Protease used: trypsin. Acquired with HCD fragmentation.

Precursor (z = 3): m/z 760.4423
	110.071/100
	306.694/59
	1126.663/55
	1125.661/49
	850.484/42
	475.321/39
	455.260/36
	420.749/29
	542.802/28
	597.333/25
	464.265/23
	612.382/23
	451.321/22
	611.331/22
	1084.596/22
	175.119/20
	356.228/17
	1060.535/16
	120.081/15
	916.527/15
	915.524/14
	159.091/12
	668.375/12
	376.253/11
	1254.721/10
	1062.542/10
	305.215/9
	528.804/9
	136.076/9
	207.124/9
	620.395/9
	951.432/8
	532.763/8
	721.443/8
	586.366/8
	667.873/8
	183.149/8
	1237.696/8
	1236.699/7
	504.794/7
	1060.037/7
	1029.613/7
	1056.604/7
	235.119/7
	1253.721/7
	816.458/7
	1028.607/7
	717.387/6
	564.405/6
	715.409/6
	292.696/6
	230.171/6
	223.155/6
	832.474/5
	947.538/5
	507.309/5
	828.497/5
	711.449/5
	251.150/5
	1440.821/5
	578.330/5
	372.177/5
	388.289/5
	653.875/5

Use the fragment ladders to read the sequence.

Precursor: m/z 760.4423; charge: 3+; neutral mass: 2278.305 Da.

y series, read from the C-terminus, starting from water plus a proton (19.018):
y1 175.119: +156.101 = R
y 586.366: +411.247 = an unassigned stretch
y 715.409: +129.043 = E
y 828.497: +113.088 = L/I
y 915.524: +87.027 = S
y 1028.607: +113.083 = L/I
y 1125.661: +97.054 = P
y 1253.721: +128.060 = Q
What is left from the last y ion to MH+: 1025.59 = an unassigned stretch

b-ion series, N-terminus onward, starting at 1.007 (a proton):
b1 376.253: +375.246 = A with the terminal +304.21
b2 475.321: +99.068 = V
b3 612.382: +137.061 = H
b4 711.449: +99.067 = V

Joining the ladders at b 711.449 and y 1253.721: 315.15 = an unassigned stretch

That gives [TMTpro]-AVHV[315.15]QPLSLE[411.247]R; these steps do not settle the rest. Read L as L or I.

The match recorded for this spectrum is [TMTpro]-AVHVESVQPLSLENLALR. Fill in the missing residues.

- ESV: calculated 315.143, observed 315.15
- NLAL: calculated 411.248, observed 411.247
Total: 2278.297 Da calculated, 2278.305 Da from the precursor.

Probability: 0.99
Annotated peaks:
110.071  H immonium
175.119  y1
305.215  whole tag
306.694  b3^2
356.228  b4^2
376.253  b1
420.749  b5^2
455.260  b6-H2O^2
464.265  b6^2
475.321  b2
504.794  b7-H2O^2
586.366  y5
612.382  b3
711.449  b4
715.409  y6
828.497  y7
915.524  y8
916.527  y8 isotope
1028.607  y9
1029.613  y9 isotope
1125.661  y10
1126.663  y10 isotope
1236.699  y11-NH3
1237.696  y11-NH3 isotope
1253.721  y11
1254.721  y11 isotope